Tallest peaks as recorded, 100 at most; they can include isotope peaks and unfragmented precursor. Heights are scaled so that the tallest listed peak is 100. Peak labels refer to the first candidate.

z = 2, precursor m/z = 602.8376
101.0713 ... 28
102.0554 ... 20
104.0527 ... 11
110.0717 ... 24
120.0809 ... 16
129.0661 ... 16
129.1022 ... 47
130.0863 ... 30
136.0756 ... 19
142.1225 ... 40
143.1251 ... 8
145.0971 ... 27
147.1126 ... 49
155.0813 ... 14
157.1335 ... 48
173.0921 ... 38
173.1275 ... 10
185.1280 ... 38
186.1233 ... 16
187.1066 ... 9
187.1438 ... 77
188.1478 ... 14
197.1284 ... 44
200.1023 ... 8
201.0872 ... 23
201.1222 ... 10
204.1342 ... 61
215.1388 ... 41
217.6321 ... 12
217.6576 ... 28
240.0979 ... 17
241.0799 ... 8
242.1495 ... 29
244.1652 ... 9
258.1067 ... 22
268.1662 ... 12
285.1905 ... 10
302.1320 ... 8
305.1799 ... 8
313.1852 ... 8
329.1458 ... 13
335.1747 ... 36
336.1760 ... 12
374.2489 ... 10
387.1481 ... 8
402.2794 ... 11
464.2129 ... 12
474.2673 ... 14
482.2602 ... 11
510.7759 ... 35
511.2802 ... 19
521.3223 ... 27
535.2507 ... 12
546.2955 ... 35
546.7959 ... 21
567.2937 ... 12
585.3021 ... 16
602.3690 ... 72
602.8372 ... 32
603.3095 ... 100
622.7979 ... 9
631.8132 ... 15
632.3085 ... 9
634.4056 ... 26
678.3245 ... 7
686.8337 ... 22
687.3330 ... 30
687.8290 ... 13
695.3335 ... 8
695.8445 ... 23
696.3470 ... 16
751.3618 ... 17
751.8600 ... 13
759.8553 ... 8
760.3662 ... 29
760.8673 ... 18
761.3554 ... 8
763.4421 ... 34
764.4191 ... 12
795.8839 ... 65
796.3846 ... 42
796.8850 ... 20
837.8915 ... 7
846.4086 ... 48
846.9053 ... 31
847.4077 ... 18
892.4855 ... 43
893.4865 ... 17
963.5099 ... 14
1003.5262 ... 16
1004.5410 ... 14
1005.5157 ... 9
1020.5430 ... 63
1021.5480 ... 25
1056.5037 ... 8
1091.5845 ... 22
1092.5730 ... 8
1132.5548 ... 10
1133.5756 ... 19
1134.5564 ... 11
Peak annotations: y1+ +K = 147.1126, y3+ +AR = 374.2489, y4+ +F = 521.3223, y5+ +L = 634.4056, y6+ +E = 763.4421, y7+ +E = 892.4855, y8+ +A = 963.5099, y8++ = 482.2602, y9+ +G = 1020.5430, y9++ = 510.7759, y10+ +A = 1091.5845, y10++ = 546.2955, b2+ +LA = 185.1280, b3+ +G = 242.1495, b4+ +A = 313.1852, y1-H2O+ = 129.1022, y1-NH3+ = 130.0863, y9-NH3+ = 1003.5262, a2+ = 157.1335, a4+ = 285.1905, prec++ = 602.8372, internal AGA = 200.1023, internal GAE-H2O = 240.0979, internal GAE = 258.1067, internal AGAE = 329.1458, internal GAEE = 387.1481, imm. E = 102.0554, imm. F = 120.0809, y9++ iso1 = 511.2802, y10++ iso1 = 546.7959, y7+ iso1 = 893.4865, y9+ iso1 = 1021.5480
First choice: LAGAEELFARK
Est. probability: 99%
PTMs: none
Elemental formula: C54H89N15O16
Monoisotopic mass: 1203.6612 Da
Explained intensity: 35%
Bonds covered: 9 of 10
Neutral mass: 1203.661 Da
Peptide ends: one end was not made by the enzyme
Residues whose order the peaks leave open: A9-R10

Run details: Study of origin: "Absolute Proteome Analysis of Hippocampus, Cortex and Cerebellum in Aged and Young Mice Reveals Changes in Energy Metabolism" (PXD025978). The material is from Mus musculus. Sample details: strain: C57BL/10J; extract: SDS lysate, MED FASP LysC and trypsin digest. Protease for the digest: trypsin. Mass spectrometer: Q Exactive HF. Fragmentation method: HCD.